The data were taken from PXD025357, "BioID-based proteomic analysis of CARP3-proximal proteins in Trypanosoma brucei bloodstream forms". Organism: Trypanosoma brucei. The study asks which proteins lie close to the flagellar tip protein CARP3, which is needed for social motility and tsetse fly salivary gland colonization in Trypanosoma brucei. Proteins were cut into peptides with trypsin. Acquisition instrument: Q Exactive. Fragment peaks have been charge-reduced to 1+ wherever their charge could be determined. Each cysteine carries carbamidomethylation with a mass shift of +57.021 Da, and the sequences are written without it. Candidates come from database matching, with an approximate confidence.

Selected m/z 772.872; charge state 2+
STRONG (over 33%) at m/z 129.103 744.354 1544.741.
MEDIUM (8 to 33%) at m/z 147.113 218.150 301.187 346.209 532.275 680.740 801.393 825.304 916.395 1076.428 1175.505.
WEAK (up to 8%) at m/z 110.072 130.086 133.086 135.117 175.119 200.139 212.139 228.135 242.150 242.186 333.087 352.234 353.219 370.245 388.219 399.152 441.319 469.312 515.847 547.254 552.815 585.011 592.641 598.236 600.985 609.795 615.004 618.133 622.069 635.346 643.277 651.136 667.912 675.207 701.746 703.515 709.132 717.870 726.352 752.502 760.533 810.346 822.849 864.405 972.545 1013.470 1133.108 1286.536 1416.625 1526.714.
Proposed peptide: KLQVCGDPDGEGAAK
Certainty: confident, 99%
Runners-up: none found
Modified residues: only the fixed ones | Elemental formula: C63H105N19O24S | Theoretical neutral mass: 1543.7301 Da | Matched intensity: 70% | Bond coverage: 10 of 14 | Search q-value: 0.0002 | Neutral mass: 1543.729 Da
Assigned peaks: y1-H2O 129.103; y1-NH3 130.086; y1 147.113; y2-H2O 200.139; y2 218.150; int. QV 228.135; int. LQ 242.150; b2 242.186; int. CGD 333.087; y4 346.209; b3-H2O 352.234; b3-NH3 353.219; b3 370.245; int. PDGE 399.152; a4 441.319; b4 469.312; y6 532.275; y13-H2O++ 643.277; y8-H2O 726.352; y8 744.354; b7 801.393; y10 916.395; b9 1013.470; y11 1076.428; y12 1175.505; y13-NH3 1286.536; y14 1416.625; precursor 1544.741